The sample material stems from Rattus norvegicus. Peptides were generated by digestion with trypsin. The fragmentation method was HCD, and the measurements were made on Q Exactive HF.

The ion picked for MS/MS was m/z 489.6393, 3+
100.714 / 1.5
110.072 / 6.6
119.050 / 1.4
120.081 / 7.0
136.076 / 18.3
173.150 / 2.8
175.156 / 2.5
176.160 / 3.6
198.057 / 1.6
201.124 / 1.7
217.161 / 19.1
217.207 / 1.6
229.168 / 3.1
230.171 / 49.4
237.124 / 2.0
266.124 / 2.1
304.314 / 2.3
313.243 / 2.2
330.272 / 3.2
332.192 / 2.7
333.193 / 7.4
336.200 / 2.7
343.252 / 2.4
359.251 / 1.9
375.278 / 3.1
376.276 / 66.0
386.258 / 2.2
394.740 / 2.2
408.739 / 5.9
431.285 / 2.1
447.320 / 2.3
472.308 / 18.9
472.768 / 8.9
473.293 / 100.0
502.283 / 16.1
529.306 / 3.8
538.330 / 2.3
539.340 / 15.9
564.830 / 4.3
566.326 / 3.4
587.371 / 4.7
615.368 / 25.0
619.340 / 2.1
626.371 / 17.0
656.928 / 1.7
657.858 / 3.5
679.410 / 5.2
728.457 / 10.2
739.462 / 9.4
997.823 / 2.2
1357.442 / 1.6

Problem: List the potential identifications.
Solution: (+229.16)-ASNLLLSYK(+229.16) [confident, 99%]

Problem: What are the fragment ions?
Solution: {"136.076": "imm(Y)", "230.171": "whole tag", "359.251": "y1-NH3", "376.276": "y1", "502.283": "b3", "539.340": "y2", "587.371": "a4", "615.368": "b4", "626.371": "y3", "728.457": "b5", "739.462": "y4"}

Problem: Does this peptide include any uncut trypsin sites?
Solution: Zero.